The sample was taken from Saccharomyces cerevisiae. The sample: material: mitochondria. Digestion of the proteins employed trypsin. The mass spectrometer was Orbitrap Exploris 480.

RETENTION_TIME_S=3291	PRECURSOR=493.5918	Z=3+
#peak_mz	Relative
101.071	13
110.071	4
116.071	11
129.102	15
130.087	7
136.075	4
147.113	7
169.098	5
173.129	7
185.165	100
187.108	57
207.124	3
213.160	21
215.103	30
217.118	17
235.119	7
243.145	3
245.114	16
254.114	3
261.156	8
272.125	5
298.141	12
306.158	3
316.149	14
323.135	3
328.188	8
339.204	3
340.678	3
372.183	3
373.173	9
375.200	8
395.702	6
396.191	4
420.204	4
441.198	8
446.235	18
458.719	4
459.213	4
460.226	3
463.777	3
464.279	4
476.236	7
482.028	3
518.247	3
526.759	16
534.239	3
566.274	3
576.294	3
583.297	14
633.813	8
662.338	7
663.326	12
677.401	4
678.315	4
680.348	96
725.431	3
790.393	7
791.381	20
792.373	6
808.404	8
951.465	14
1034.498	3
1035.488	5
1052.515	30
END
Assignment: LVDVTE(me)QPHANNK - probable, 90%
PTMs: methylation on E6; Calculated monoisotopic mass: 1477.7525 Da; Explained intensity: 86%; Precursor neutral mass: 1477.754 Da; Stretches of unproven order: L1-V2
Fragment annotation:
immonium Q	101.07
immonium H	110.07
y1-H2O	129.10
y1-NH3	130.09
y1	147.11
a2	185.17
VD-CO internal	187.11
PH-CO internal	207.12
b2	213.16
VD internal	215.10
TE(me)-CO internal	217.12
PH internal	235.12
y2-H2O	243.15
TE(me) internal	245.11
E(me)Q-H2O internal	254.11
y2	261.16
E(me)Q internal	272.13
DVT-H2O internal	298.14
PHA internal	306.16
DVT internal	316.15
b3	328.19
y6(2+)	340.68
TE(me)Q internal	373.17
y3	375.20
y7-NH3(2+)	396.19
y4	446.24
y8(2+)	476.24
y9-NH3(2+)	518.25
y9(2+)	526.76
PHANN internal	534.24
y5-NH3	566.27
y10(2+)	576.29
y5	583.30
y11(2+)	633.81
y6-NH3	663.33
y6	680.35
y7-NH3	791.38
y7	808.40
y8	951.47
y9-H2O	1034.50
y9-NH3	1035.49
y9	1052.52